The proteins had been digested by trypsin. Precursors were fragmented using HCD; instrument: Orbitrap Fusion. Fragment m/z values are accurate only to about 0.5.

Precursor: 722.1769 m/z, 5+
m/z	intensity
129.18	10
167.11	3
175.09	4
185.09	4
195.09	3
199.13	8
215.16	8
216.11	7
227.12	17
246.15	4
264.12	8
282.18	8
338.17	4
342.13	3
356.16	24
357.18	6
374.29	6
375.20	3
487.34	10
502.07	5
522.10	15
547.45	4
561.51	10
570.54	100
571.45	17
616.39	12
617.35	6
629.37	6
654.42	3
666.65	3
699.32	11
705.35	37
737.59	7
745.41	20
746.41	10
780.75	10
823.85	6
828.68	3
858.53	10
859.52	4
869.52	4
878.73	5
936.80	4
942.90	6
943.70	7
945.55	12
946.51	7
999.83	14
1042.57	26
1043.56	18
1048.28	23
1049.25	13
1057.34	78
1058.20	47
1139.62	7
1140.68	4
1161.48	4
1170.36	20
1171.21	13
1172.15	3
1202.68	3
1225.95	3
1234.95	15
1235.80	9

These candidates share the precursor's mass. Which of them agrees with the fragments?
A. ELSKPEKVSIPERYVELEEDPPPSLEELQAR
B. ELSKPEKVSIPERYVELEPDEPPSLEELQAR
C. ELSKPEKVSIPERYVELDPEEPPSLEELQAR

C fits best.

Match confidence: confident
Assignments:
175.09 → y1
246.15 → y2
374.29 → y3
487.34 → y4
616.39 → y5
745.41 → y6
858.53 → y7
945.55 → y8
1042.57 → y9
522.10 → y9^2
1139.62 → y10
570.54 → y10^2
878.73 → b15^2
999.83 → b17^2
1057.34 → b18^2
705.35 → b18^3
1170.36 → b20^2
780.75 → b20^3
1234.95 → b21^2
356.16 → y3-H2O
869.52 → b15-H2O^2
1048.28 → b18-H2O^2
215.16 → a2
699.32 → y12^2 or b18-H2O^3
617.35 → y5 13C
746.41 → y6 13C
859.52 → y7 13C
946.51 → y8 13C
1043.56 → y9 13C
1140.68 → y10 13C